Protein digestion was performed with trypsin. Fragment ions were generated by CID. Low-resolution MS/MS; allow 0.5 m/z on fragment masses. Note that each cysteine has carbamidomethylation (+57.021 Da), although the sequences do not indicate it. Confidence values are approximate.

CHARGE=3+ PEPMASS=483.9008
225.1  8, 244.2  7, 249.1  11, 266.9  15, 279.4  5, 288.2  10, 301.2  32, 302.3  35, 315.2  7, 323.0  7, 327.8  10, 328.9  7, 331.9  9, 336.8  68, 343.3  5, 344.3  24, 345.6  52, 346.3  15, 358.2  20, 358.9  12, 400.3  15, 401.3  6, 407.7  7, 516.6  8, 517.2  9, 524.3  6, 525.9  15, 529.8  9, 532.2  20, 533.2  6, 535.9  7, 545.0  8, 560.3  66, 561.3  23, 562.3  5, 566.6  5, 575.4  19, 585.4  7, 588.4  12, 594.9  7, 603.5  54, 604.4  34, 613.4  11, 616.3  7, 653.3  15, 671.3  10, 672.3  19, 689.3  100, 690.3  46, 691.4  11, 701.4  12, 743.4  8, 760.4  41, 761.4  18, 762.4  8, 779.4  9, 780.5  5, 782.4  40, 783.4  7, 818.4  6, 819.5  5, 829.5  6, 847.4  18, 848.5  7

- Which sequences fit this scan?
  SHHLGASAECVGPK
Reliability: secure, 99%
Alternative assignments: none close

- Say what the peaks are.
  m/z 689.3: y6
m/z 336.8: b7-H2O(2+)
m/z 560.3: y5
m/z 345.6: b7(2+)
m/z 760.4: y7
m/z 302.3: b6(2+)
m/z 301.2: y3
m/z 561.3: y5+i
m/z 532.2: b5
m/z 575.4: b11(2+)
m/z 672.3: y6-NH3 or b7-H2O
m/z 847.4: y8
m/z 525.9: b10(2+)
m/z 400.3: y4
m/z 266.9: b5(2+)
m/z 613.4: y12(2+)
m/z 671.3: y6-H2O
m/z 545.0: y11(2+)
m/z 225.1: b2
m/z 244.2: y2
m/z 848.5: y8+i
m/z 533.2: b5+i
m/z 401.3: y4+i

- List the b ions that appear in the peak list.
  b2, b5, b6, b7, b10 and b11.

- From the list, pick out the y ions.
  y2, y3, y4, y5, y6, y7, y8, y11 and y12.

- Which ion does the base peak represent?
  m/z 689.3: y6, the last 6 residues (ECVGPK), charge 1+.